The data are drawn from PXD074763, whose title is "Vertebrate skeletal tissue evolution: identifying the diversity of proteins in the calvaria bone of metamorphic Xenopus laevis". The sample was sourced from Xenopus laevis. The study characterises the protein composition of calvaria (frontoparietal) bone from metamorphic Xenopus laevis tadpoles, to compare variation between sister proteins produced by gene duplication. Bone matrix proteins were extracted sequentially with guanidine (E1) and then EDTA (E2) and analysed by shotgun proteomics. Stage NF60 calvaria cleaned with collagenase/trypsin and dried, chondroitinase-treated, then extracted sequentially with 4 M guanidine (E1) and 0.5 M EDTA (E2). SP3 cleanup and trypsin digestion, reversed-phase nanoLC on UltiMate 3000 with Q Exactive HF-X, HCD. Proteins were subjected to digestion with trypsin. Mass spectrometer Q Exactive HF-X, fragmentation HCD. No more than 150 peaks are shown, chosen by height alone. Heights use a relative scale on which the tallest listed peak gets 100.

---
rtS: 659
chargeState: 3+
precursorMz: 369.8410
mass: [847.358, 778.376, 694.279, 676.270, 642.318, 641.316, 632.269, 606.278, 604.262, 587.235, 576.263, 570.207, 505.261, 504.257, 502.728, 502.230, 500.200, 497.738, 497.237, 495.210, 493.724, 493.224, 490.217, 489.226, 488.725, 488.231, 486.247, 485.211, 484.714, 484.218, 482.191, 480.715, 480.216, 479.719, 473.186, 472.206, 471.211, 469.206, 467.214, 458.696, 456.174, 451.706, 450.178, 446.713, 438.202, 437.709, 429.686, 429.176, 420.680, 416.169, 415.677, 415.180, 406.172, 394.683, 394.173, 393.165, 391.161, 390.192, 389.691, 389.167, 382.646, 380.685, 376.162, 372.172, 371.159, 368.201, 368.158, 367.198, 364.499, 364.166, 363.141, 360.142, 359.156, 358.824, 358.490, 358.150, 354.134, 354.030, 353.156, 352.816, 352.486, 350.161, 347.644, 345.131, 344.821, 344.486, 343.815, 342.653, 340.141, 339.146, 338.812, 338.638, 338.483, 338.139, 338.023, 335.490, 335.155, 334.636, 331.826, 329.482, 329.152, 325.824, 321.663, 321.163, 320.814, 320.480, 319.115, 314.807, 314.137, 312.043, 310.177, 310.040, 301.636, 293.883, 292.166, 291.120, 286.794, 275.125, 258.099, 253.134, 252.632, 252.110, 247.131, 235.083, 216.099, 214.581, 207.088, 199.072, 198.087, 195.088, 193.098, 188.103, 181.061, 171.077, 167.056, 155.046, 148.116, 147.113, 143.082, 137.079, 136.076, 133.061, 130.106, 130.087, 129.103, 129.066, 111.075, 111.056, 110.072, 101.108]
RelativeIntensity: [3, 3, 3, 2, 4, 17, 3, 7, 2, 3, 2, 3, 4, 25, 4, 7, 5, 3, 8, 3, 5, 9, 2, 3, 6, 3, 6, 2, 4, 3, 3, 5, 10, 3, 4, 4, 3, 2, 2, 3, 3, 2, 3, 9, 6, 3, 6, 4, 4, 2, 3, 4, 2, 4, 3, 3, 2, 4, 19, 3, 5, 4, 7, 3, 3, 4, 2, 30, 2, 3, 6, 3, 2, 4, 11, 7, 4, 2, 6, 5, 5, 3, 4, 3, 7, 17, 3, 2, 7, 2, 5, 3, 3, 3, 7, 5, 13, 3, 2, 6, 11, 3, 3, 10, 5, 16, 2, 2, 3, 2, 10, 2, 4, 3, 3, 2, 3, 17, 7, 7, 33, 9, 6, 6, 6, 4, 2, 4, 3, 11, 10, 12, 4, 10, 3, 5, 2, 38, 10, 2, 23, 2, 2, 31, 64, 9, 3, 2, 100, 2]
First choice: NTNHHHGYK
Confidence in the match: confident
Modified residues: none | Elemental formula: C47H66N18O14 | Backbone bonds with an ion: 8 of 8 | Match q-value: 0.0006 | Precursor neutral mass: 1106.501 Da | Peptide ends: one end was not made by the enzyme | Order not fixed by the main ion series: none
What each peak is: 147.113: y1; 310.177: y2; 367.198: y3; 504.257: y4; 252.632: y4++; 641.316: y5; 321.163: y5++; 778.376: y6; 389.691: y6++; 446.713: y7++; 497.237: y8++; 331.826: y8+++; 216.099: b2; 604.262: b5; 129.103: y1-H2O; 130.087: y1-NH3; 292.166: y2-H2O; 486.247: y4-H2O; 438.202: y7-NH3++; 488.231: y8-H2O++; 488.725: y8-NH3++; 198.087: b2-H2O; 199.072: b2-NH3; 450.178: b4-NH3; 587.235: b5-NH3; 391.161: b7-NH3++; 188.103: a2; 576.263: a5; 364.166: p-NH3+++; 195.088: internal HG; 247.131: internal HH-CO; 252.110: internal NH; 275.125: internal HH; 353.156: internal TNH; 358.150: internal HGY; 389.167: internal NHH; 469.206: internal HHHG; 490.217: internal TNHH; 495.210: internal HHGY; 101.108: immonium K; 110.072: immonium H; 136.076: immonium Y; 111.075: immonium H iso1; 130.106: y1-H2O iso1; 137.079: immonium Y iso1; 148.116: y1 iso1; 253.134: y4++ iso1; 321.663: y5++ iso1; 359.156: internal HGY iso1; 364.499: p-NH3+++ iso1; 368.201: y3 iso1; 390.192: y6++ iso1; 489.226: y8-NH3++ iso1; 497.738: y8++ iso1; 505.261: y4 iso1; 642.318: y5 iso1